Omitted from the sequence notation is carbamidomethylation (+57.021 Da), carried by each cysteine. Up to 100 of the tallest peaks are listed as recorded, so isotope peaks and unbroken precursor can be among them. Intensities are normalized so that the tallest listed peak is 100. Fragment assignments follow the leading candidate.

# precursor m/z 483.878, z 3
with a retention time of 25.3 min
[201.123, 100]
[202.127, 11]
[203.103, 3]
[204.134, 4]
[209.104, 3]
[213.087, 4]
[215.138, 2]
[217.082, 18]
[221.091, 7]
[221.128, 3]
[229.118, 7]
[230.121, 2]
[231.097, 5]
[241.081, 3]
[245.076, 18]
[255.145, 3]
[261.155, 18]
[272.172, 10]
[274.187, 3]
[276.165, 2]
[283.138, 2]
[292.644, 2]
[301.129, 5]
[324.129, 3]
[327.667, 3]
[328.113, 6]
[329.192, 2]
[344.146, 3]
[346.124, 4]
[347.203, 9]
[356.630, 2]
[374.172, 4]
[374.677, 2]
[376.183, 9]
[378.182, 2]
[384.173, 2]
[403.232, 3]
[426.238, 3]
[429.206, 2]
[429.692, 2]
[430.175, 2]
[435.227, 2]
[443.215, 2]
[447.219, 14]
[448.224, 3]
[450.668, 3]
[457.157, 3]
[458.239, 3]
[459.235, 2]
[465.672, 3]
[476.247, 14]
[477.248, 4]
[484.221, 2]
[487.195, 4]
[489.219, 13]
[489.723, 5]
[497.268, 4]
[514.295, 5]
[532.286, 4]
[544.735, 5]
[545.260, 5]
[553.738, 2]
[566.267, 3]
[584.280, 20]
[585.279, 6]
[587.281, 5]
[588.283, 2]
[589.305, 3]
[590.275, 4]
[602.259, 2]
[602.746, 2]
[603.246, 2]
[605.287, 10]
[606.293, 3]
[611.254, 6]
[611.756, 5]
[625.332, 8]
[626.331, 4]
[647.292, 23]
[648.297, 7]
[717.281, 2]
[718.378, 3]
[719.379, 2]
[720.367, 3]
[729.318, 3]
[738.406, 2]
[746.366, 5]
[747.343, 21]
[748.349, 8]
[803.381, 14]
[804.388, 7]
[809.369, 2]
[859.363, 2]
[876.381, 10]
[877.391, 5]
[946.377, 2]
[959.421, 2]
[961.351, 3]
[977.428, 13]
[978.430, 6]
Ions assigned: 201.12 = a(2), 202.13 = a(2) isotope, 203.10 = internal ET-CO, 204.13 = y(2), 209.10 = internal HA, 213.09 = internal ET-H2O, 217.08 = internal DE-CO, 229.12 = b(2), 230.12 = b(2) isotope, 231.10 = internal ET, 245.08 = internal DE, 261.16 = y(3), 292.64 = y(6)^2, 301.13 = internal YH, 324.13 = internal HAD, 328.11 = internal DET-H2O, 344.15 = b(3), 346.12 = internal DET, 374.17 = y(7)^2, 374.68 = y(7)^2 isotope, 376.18 = y(4), 429.21 = y(5)-H2O, 429.69 = y(8)-H2O^2, 430.18 = y(8)-NH3^2, 447.22 = y(5), 448.22 = y(5) isotope, 487.20 = internal YHAD, 489.22 = y(9)^2, 489.72 = y(9)^2 isotope, 544.74 = y(10)-H2O^2, 553.74 = y(10)^2, 566.27 = y(6)-H2O, 584.28 = y(6), 585.28 = y(6) isotope, 602.75 = y(11)-NH3^2, 603.25 = y(11)-NH3^2 isotope, 611.25 = y(11)^2, 611.76 = y(11)^2 isotope, 747.34 = y(7), 748.35 = y(7) isotope, 859.36 = y(8)-NH3, 876.38 = y(8), 877.39 = y(8) isotope, 959.42 = y(9)-H2O, 977.43 = y(9), 978.43 = y(9) isotope
Proposed peptides:
#1 DIDETEYHADGGK (confident)
Formula: C60H88N16O26
Calculated mass: 1448.6056 Da
Cleavages seen: 10 of 12
Specificity: one end was not made by the enzyme

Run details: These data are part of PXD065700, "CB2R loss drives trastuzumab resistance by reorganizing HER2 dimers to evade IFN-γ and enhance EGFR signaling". The material is from Homo sapiens. Recorded for this sample: strain: HEK293T; material: cells; genotype: HER2 overexpression. Digestion protease: trypsin. Acquisition details: instrument Q Exactive, fragmentation HCD.